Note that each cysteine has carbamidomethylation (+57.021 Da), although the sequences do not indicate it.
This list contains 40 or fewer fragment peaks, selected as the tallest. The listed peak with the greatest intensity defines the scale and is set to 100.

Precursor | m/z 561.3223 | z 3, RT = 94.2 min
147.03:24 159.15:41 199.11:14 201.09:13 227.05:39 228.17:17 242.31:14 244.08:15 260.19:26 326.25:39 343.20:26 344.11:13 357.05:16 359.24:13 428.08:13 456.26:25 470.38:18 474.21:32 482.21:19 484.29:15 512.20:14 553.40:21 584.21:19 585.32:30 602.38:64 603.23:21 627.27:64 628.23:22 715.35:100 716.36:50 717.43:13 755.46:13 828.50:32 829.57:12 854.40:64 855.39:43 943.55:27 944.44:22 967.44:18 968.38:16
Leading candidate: VKPEVWDILQDVIK
P(correct): 99%
Alternatives: nothing close
Modifications: none
Molecular formula: C79H128N18O22
Precursor error: +0.0 ppm
Matched intensity: 59%
Backbone bonds with an ion: 9 of 13
From protein: DNA-directed RNA polymerase subunit beta' (rpoC, D6GQ34)
Position in protein: 396-409
Protein's organism: Filifactor alocis
Neutral mass: 1680.945 Da
Annotation: 147.03 y1, 159.15 immonium W, 260.19 y2, 359.24 y3, 428.08 b7^2, 456.26 y4-H2O, 474.21 y4, 484.29 b8^2, 553.40 b5, 602.38 y5, 603.23 y5 isotope, 715.35 y6, 716.36 y6 isotope, 828.50 y7, 829.57 y7 isotope, 854.40 b7, 855.39 b7 isotope, 943.55 y8, 967.44 b8

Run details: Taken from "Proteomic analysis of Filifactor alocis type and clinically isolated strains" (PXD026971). The sample derives from Filifactor alocis. Recorded for this sample: material: cells; medium: fastidious anaerobe agar; time: 3 days; extract: tryptic digest (PreOmics iST). The proteins had been digested by trypsin. MS/MS on Orbitrap Fusion, fragmentation by HCD. The fragment scans are low resolution (about ±0.5 m/z).